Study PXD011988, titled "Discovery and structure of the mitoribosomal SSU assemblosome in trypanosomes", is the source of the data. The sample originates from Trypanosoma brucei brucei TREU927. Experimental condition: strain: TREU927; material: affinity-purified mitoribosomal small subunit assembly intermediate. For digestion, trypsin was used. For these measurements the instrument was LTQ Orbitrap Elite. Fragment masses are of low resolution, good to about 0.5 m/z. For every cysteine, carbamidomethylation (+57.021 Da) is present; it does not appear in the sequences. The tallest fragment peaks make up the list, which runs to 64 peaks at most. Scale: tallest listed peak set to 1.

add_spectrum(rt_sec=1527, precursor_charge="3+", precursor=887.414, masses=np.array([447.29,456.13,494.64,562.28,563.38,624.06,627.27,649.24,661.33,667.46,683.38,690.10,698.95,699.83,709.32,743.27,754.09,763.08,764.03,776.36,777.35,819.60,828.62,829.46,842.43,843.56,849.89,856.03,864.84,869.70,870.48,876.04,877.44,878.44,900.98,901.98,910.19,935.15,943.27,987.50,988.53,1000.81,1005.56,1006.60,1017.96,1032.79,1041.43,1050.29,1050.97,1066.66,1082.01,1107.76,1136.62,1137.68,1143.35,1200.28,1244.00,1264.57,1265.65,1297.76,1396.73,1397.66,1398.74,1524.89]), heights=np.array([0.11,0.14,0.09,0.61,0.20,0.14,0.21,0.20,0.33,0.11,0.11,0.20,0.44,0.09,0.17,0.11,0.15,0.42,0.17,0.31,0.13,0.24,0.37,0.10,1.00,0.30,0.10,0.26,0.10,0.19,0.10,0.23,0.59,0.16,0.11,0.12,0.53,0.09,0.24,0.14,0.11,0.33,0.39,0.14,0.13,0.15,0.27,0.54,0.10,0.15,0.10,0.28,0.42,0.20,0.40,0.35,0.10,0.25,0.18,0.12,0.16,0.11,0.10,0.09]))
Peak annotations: 842.43 [b10] | 562.28 [y5] | 877.44 [y8] | 1050.29 [b21 2+] | 910.19 [y16 2+] | 698.95 [b15 2+] | 1136.62 [y10] | 763.08 [b16 2+] | 1143.35 [b23 2+] | 1005.56 [y9] | 828.62 [b17 2+] | 1200.28 [b24 2+] | 661.33 [y6] | 1000.81 [b20 2+] | 776.36 [y7] | 843.56 [b10 M+1] | 1107.76 [b22 2+] | 1264.57 [y11] | 943.27 [b19 2+] | 819.60 [b17-H2O 2+] | 627.27 [b7] | 1137.68 [y10 M+1] | 649.24 [b14 2+] | 563.38 [y5 M+1] | 1265.65 [y11 M+1] | 1396.73 [b15] | 878.44 [y8 M+1] | 754.09 [b16-H2O 2+] | 987.50 [y9-H2O] | 1006.60 [y9 M+1] | 777.35 [y7 M+1] | 1297.76 [b14] | 447.29 [y4] | 988.53 [y9-H2O M+1] | 1397.66 [b15 M+1] | 1524.89 [b16]
Sequence: RGVSVGASGAPDDQVQMQTDVDANSR - 99%
Modified residues: none
Theoretical neutral mass: 2659.2256 Da
Bond coverage: 13 of 25
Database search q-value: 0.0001
Protein match: Uncharacterized protein (Tb11.18.0007, Q386T7)
Protein's organism: Trypanosoma brucei
Observed mass: 2659.220 Da
Stretches of unproven order: R1-A7, S8-A10, P11-Q14, S25-R26